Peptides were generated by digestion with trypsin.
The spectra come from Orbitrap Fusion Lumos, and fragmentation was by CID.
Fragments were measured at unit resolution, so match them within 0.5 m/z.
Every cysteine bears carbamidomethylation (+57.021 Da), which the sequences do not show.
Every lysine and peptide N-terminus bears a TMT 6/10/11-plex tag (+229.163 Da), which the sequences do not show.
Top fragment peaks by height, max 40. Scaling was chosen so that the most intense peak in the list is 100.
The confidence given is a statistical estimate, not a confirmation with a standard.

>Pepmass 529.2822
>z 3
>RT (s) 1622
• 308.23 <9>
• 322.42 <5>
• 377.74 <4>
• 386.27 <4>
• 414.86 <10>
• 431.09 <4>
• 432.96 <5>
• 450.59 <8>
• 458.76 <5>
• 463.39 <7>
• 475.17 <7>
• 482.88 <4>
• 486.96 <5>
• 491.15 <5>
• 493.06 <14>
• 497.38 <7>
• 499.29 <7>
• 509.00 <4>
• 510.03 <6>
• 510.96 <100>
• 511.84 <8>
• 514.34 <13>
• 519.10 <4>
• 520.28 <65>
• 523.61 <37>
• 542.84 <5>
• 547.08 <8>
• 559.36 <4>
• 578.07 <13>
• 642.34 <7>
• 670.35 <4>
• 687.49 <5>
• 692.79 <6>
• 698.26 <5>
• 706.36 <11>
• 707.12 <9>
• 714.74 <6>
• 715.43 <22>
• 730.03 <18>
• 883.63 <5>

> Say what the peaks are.
559.36: y4 | 687.49: y5 | 578.07: b7++ | 642.34: b8++ | 706.36: b9++ | 497.38: b2-NH3 | 514.34: b2 or b6++ | 523.61: p-H2O+++

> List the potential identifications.
RQEQQQQQQR
Match probability: 98%

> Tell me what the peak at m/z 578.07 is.
Peak m/z 578.07 -> b7++: the first 7 residues (RQEQQQQ), charge 2+.

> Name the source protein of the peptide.
Bromodomain containing 4 (Brd4, D3ZGX8), residues 1538 to 1547.

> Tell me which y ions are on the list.
y4 and y5.

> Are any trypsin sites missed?
Uncut after R1; total 1.